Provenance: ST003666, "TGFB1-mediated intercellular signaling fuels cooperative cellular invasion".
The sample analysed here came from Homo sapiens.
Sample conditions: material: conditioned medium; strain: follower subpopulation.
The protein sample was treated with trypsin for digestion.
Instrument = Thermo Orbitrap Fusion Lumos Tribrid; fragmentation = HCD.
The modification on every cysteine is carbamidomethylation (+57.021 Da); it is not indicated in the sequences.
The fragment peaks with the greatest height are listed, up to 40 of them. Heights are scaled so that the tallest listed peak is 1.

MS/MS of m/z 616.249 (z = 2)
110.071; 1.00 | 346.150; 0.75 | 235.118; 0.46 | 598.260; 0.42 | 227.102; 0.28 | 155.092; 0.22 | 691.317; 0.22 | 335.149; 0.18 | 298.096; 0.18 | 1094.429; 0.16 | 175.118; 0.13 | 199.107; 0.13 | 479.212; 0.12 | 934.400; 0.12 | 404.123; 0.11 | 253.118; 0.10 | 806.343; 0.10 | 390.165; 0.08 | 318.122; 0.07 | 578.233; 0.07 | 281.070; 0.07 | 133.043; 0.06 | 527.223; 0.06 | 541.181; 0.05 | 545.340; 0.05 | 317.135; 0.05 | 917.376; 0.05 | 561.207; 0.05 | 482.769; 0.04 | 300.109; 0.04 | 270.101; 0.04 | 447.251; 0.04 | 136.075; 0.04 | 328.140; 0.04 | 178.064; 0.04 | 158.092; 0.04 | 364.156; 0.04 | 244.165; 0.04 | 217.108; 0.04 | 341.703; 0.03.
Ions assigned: 110.071 is immonium H, 133.043 is immonium C(cam), 158.092 is y(1)-NH3, 175.118 is y(1), 270.101 is a(2), 298.096 is b(2), 317.135 is y(2)-H2O, 318.122 is y(2)-NH3, 335.149 is y(2), 404.123 is int(CQD), 541.181 is b(4), 561.207 is y(4)-NH3, 578.233 is y(4), 691.317 is y(5), 806.343 is y(6), 917.376 is y(7)-NH3, 934.400 is y(7), 1094.429 is y(8)
Sequences that fit:
  HCQDINECR (near certain, 99%)
Modified residues: only the fixed ones
Calculated monoisotopic mass: 1230.4870 Da
Intensity explained: 46%
Bond coverage: 7 of 8
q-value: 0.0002
Species: Homo sapiens
Measured neutral mass: 1230.483 Da
Cleavage: one end was not made by the enzyme